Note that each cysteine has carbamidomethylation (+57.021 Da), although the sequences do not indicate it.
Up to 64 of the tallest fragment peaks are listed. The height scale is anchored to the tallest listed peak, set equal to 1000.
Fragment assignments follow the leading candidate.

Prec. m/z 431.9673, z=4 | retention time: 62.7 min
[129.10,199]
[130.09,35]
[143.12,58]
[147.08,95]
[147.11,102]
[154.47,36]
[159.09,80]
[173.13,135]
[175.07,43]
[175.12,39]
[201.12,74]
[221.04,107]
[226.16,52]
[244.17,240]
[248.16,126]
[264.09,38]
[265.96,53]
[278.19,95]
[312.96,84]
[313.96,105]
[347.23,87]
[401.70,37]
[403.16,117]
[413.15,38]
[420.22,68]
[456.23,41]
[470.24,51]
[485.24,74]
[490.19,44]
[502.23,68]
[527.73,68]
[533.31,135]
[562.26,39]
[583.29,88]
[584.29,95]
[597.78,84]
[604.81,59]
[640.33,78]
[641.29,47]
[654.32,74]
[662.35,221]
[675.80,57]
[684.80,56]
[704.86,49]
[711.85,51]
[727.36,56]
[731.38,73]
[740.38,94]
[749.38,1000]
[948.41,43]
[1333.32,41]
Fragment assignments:
y2: 244.17
y1-H2O: 129.10
y1: 147.11
a2: 147.08
y14^2+: 740.38
y14-H2O^2+: 731.38
b11^2+: 527.73
b14-H2O^2+: 675.80
b14^2+: 684.80
y2-H2O: 226.16
y13^3+: 470.24
y13^2+: 704.86
b13^2+: 641.29
b2: 175.07
y1-NH3: 130.09
Peptide call: SSAAAEAAQTKVQSIPK and a calcium ion in place of two protons (+37.947 Da), position not fixed by the fragments
P(correct): 0.90
Neutral mass: 1723.840 Da

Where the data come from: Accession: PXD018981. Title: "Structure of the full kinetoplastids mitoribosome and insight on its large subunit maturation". Species in the dataset: Leishmania tarentolae and Trypanosoma cruzi cruzi. Cleaved with trypsin. Acquisition was done on Q Exactive.